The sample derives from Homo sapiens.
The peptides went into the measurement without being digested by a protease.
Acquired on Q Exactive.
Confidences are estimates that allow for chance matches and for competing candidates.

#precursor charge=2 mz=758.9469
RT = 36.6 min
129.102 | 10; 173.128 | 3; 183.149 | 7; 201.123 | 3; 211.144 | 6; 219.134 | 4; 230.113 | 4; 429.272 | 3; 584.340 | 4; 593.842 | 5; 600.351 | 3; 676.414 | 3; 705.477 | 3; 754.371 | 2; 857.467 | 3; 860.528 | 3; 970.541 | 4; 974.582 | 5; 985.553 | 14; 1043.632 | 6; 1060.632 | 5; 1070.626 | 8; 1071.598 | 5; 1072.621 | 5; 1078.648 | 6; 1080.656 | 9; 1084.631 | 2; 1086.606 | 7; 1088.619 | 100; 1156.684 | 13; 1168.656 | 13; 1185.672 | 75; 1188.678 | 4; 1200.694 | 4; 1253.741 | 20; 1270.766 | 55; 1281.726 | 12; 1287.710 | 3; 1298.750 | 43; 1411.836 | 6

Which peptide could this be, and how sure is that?
VTKPIHALNNPIIS
ID confidence: 99%

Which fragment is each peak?
173.13 a2 | 183.15 internal PI-CO | 201.12 b2 | 211.14 internal PI | 219.13 y2 | 429.27 y4 | 584.34 b11-H2O^2+ | 676.41 b6 | 860.53 b8 | 974.58 b9 | 1060.63 a10 | 1070.63 b10-H2O | 1071.60 b10-NH3 | 1088.62 b10 | 1168.66 b11-NH3 | 1185.67 b11 | 1188.68 y11 | 1270.77 a12 | 1281.73 b12-NH3 | 1298.75 b12 | 1411.84 b13

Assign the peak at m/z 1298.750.
m/z 1298.750 is labelled b12, which refers to the first 12 residues (VTKPIHALNNPI), charge 1+.